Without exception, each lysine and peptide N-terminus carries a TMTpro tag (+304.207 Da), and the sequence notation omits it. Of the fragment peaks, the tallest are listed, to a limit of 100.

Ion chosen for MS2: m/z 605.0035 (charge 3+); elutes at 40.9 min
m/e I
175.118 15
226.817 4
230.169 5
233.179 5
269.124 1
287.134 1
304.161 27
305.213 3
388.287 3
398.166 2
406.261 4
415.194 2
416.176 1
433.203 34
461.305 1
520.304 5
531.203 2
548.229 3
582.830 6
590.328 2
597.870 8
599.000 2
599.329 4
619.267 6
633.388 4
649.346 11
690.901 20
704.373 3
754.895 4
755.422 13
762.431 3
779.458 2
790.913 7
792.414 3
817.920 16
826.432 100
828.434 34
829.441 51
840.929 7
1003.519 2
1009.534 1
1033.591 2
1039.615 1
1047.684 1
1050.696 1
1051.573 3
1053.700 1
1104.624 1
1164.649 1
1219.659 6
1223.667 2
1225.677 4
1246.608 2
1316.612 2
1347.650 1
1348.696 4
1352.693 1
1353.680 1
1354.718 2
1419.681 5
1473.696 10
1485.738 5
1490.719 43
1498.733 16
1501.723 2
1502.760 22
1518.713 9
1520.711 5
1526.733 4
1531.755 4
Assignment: TNELKADEER
Confidence: 99%
Modified residues: only the fixed ones | Calculated monoisotopic mass: 1811.9874 Da | Intensity explained: 31% | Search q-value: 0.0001 | Stretches of unproven order: none
Assignments: y1 175.12 | y2-17 287.13 | y2 304.16 | cleaved tag 305.21 | b1 406.26 | y3-18 415.19 | y3-17 416.18 | y3 433.20 | b2 520.30 | y4-17 531.20 | y4 548.23 | y7(2+) 582.83 | b5(2+) 597.87 | prec-18(3+) 599.00 | prec-17(3+) 599.33 | y5 619.27 | b6(2+) 633.39 | b3 649.35 | b7(2+) 690.90 | y9(2+) 704.37 | b8(2+) 755.42 | b4 762.43 | y6 1051.57 | y7 1164.65

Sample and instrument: Proteins were cut into peptides with trypsin. MS used: Orbitrap Fusion Lumos.